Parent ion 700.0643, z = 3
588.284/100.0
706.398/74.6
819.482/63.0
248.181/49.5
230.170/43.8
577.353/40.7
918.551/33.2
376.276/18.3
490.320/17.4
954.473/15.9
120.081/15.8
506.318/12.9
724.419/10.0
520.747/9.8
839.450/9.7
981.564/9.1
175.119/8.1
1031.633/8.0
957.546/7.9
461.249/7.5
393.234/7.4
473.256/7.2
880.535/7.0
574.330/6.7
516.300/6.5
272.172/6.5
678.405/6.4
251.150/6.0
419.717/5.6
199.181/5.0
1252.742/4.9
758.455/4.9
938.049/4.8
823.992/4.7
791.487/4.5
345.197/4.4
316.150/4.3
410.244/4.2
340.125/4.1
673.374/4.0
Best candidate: [+229.1629]-YLAEIVLIDDFSNK[+229.1629] (confidence 99%)
Mods: a TMT 6/10/11-plex tag on the N-terminus and a TMT 6/10/11-plex tag on K14
Mass error: -2.5 ppm
Matched intensity: 57%
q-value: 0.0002
Protein match: N-acetylgalactosaminyltransferase 7 (GALNT7, Q86SF2)
Location: 238-251
Matched peaks:
- 120.081: imm(F)
- 230.170: tag ion
- 376.276: y1
- 393.234: b1
- 490.320: y2
- 506.318: b2
- 577.353: b3
- 678.405: a4
- 706.398: b4
- 724.419: y4
- 791.487: a5
- 819.482: b5
- 839.450: y5
- 918.551: b6
- 954.473: y6
- 1031.633: b7

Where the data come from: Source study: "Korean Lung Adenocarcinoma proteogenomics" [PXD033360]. The analysed material came from Homo sapiens. Sample details: material: lung tissue; clinical group: never-smoker lung adenocarcinoma without EGFR or ALK alteration; extract: tryptic peptides, high-pH reversed-phase fraction, global proteome; fraction: 4. The proteins had been digested by trypsin. Which instrument and fragmentation? Q Exactive and HCD.